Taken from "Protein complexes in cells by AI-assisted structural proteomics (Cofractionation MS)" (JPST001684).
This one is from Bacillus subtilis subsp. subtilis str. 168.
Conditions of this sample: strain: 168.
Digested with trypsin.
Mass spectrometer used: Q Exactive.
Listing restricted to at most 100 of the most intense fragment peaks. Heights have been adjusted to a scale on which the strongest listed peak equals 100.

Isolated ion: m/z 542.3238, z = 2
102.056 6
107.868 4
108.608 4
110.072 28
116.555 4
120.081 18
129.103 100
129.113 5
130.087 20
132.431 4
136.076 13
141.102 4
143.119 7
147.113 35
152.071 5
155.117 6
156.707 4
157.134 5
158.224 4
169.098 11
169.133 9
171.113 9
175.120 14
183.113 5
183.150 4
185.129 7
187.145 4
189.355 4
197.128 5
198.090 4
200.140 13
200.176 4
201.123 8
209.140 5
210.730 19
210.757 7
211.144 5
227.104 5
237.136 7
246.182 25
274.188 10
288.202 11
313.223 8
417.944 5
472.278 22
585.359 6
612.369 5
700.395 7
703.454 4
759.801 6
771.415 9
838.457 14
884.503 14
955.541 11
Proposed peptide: KALADLPEVK (very high, 99%)
Modified residues: none
Chemical formula: C49H86N12O15
Calculated monoisotopic mass: 1082.6336 Da
Error: -0.5 ppm
Share of listed intensity explained: 51%
Bonds covered: 8 of 9
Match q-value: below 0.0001
From protein: Fe-S protein maturation auxiliary factor YitW (yitW, P70949)
Residues: 65-74
Species: Bacillus subtilis
Labelled peaks:
mz,ion
147.113,y1
246.182,y2
472.278,y4
585.359,y5
700.395,y6
771.415,y7
884.503,y8
955.541,y9
200.140,b2
313.223,b3
612.369,b6
838.457,b8
129.103,y1-H2O
130.087,y1-NH3
183.113,b2-NH3
102.056,imm. E